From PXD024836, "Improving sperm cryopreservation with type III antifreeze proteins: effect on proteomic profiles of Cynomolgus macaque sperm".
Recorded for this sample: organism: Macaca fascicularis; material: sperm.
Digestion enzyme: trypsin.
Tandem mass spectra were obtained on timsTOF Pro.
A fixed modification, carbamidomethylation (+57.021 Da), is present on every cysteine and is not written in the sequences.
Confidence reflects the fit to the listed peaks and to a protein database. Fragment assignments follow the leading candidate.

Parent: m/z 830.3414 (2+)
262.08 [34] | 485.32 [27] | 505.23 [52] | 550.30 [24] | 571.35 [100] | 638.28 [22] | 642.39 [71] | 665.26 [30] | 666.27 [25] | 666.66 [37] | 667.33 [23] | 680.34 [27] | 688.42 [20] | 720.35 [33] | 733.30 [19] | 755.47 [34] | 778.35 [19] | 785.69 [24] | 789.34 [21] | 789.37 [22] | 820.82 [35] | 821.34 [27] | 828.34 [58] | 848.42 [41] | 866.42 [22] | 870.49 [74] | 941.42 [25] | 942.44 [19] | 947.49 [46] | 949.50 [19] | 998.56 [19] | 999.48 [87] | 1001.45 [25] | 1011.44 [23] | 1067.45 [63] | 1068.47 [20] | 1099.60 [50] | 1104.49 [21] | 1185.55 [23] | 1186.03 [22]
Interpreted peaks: 505.23 [y4]; 665.26 [y5 +C]; 778.35 [y6 +I]; 1067.45 [y9 +GTM]; 733.30 [b8-H2O]; 821.34 [precursor-H2O++]
First choice: GMGLSM(+15.99)GTMICGWDK (45%); or GM(+15.99)GLSMGTMICGWDK (45%)
Measured neutral mass: 1658.668 Da